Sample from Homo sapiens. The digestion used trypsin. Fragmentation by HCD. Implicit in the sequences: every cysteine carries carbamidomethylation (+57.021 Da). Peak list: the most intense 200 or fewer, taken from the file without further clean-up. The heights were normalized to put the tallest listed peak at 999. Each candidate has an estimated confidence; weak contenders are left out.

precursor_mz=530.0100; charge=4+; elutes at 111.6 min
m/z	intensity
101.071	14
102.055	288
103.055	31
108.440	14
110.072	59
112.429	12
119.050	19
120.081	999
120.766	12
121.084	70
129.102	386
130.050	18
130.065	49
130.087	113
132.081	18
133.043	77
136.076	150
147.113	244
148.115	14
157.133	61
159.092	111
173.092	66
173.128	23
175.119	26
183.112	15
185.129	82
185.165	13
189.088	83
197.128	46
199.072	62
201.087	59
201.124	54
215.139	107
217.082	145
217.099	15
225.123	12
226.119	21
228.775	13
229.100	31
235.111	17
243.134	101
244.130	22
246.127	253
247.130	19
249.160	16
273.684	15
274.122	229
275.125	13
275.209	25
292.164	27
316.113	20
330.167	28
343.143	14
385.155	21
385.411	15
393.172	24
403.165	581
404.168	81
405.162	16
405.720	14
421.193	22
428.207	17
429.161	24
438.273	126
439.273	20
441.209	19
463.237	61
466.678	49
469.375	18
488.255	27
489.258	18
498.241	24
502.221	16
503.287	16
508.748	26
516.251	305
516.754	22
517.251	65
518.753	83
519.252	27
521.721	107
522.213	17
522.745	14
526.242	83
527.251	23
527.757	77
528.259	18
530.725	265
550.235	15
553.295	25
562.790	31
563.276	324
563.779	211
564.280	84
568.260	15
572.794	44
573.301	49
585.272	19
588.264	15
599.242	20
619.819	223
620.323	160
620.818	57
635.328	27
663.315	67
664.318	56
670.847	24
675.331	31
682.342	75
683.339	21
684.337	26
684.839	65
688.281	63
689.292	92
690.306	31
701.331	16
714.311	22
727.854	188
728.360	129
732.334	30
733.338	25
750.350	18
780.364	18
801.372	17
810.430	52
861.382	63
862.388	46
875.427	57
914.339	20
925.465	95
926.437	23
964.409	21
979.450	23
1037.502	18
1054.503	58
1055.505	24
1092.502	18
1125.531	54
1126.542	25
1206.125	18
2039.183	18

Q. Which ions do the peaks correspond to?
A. 102.055 [E immonium], 120.081 [F immonium], 121.084 [F immonium iso1], 129.102 [y1-H2O], 130.087 [y1-NH3], 133.043 [a1], 136.076 [Y immonium], 147.113 [y1], 148.115 [y1 iso1], 157.133 [LA-CO internal], 173.092 [AE-CO internal], 185.129 [LA internal], 189.088 [SE-CO internal], 199.072 [SE-H2O internal], 201.087 [AE internal], 215.139 [LE-CO internal], 217.082 [SE internal], 225.123 [LE-H2O internal], 243.134 [LE internal], 244.130 [DK internal], 246.127 [a2], 247.130 [a2 iso1], 274.122 [b2], 275.125 [b2 iso1], 275.209 [y2], 292.164 [YK internal], 316.113 [AED internal], 330.167 [SEL internal], 385.155 [b3-H2O], 403.165 [b3], 404.168 [b3 iso1], 405.720 [y6 2+], 438.273 [y3], 439.273 [y3 iso1], 463.237 [y7 2+], 488.255 [a4], 489.258 [a4 iso1], 498.241 [b4-H2O], 503.287 [LELF internal], 516.251 [b4], 517.251 [b4 iso1], 518.753 [y8-H2O 2+], 519.252 [y8-H2O 2+ iso1], 527.757 [y8 2+], 528.259 [y8 2+ iso1], 553.295 [y4], 563.276 [y9 2+], 563.779 [y9 2+ iso1], 564.280 [y9 2+ iso2], 619.819 [y10 2+], 620.323 [y10 2+ iso1], 663.315 [b5], 664.318 [b5 iso1], 675.331 [y11-H2O 2+], 682.342 [y5], 683.339 [y5 iso1], 684.337 [y11 2+], 727.854 [y12 2+], 728.360 [y12 2+ iso1], 732.334 [b6-H2O], 733.338 [b6-H2O iso1], 750.350 [b6], 810.430 [y6], 861.382 [b7-H2O], 862.388 [b7-H2O iso1], 925.465 [y7], 1054.503 [y8], 1055.505 [y8 iso1], 1125.531 [y9], 1126.542 [y9 iso1]

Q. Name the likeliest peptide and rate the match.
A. CLELFSELAEDKEN[Deamidated]YKK
Assignment confidence: 0.99

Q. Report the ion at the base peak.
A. The peak at m/z 120.081 is the ion F immonium, which here means the immonium ion of phenylalanine.

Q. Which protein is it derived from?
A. Heat shock protein HSP 90-beta (HSP90AB1, P08238), residues 412 to 428.

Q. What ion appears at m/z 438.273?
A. The signal at m/z 438.273 corresponds to y3, namely the last 3 residues (YKK), charge 1+.